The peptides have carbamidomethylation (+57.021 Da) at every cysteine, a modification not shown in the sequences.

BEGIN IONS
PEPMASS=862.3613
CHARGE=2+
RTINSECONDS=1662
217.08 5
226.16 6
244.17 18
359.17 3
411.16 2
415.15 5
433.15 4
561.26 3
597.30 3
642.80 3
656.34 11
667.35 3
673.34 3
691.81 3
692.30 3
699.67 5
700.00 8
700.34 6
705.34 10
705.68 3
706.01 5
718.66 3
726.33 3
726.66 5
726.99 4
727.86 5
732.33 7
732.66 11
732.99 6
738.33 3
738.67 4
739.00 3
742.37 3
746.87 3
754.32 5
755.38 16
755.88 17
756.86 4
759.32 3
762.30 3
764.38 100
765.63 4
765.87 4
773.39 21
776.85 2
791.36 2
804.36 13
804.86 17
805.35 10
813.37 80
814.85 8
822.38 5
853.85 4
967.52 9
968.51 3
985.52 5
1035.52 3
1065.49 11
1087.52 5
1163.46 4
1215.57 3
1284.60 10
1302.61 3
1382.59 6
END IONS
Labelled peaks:
b2	217.08
y2-18	226.16
y2	244.17
y3	411.16
b4-18	415.15
b4	433.15
b5	561.26
y10-98^2	597.30
y12-98^2	705.34
y12^2	754.32
parent-98^2	813.37
parent-17^2	853.85
y9-98	1065.49
b10-98	1087.52
y9	1163.46
b11-98	1215.57
b12-98	1382.59
Sequence: TDSEKPFRGS[+79.9663]QS[+79.9663]PK
Match probability: 90%
Elemental formula: C66H108N20O30P2
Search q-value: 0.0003
Protein: Thyroid hormone receptor-associated protein 3 (THRAP3, Q9Y2W1)
Position in protein: 397-410
Protein's organism: Homo sapiens
Measured neutral mass: 1722.708 Da
Residues whose order the peaks leave open: T1-D2, S3-E4, P6-Q11, P13-K14

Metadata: Species sampled: Homo sapiens. Conditions of this sample: strain: Jurkat (CD22BBz CAR clone) co-incubated with NALM6; material: cells; time: 15 min co-incubation; extract: phosphopeptides (TiO2 and Fe-NTA enrichment); fraction: high pH fraction 11. Proteolytic enzyme: trypsin. Which instrument and fragmentation? Q Exactive HF-X and HCD.